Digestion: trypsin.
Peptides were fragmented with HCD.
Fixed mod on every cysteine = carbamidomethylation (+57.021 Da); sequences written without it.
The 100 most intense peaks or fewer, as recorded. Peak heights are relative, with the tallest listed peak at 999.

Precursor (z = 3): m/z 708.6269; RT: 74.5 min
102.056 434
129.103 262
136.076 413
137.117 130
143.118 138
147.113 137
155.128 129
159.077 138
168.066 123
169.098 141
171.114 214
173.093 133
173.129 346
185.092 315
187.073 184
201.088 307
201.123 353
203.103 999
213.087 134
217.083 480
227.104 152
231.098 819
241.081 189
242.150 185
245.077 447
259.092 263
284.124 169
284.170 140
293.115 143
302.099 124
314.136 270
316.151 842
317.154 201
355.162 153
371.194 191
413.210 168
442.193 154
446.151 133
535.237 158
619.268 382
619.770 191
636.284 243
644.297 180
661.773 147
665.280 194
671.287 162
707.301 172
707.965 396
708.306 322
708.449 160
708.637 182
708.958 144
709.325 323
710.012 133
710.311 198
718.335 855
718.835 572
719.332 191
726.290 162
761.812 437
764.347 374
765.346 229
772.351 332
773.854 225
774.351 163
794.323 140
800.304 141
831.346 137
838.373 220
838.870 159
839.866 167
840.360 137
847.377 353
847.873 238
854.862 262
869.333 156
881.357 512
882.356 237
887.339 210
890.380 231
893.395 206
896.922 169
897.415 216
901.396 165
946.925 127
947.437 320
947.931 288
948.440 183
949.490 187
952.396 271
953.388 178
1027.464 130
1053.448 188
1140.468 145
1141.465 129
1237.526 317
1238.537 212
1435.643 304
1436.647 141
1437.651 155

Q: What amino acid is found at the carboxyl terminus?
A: It is lysine (K).

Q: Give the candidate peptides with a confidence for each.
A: DEGGSPEGASPSTASEMEEEK (confidence 0.99)

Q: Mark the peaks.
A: 102.056 E immonium; 129.103 y1-H2O; 147.113 y1; 203.103 y3++; 217.083 a2; 245.077 b2; 284.124 PEG internal; 302.099 b3; 314.136 SPE internal; 355.162 PEGA internal; 442.193 PEGAS internal; 446.151 b5; 619.268 y11++; 619.770 y11++ isotope; 665.280 y5; 794.323 y6; 800.304 b9; 831.346 y16-NH3++; 839.866 y16++; 840.360 y16++ isotope; 869.333 b10-H2O; 881.357 y7; 882.356 y7 isotope; 887.339 b10; 952.396 y8; 1053.448 y9; 1140.468 y10; 1141.465 y10 isotope; 1237.526 y11; 1238.537 y11 isotope

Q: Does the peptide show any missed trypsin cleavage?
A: No missed cleavages.

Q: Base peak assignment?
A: m/z 203.103, ion y3++, the last 3 residues (EEK), charge 2+.

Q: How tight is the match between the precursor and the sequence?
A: Computed m/z 708.6234, giving +4.9 ppm error.

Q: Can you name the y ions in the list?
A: y1, y3, y5, y6, y7, y8, y9, y10, y11 and y16.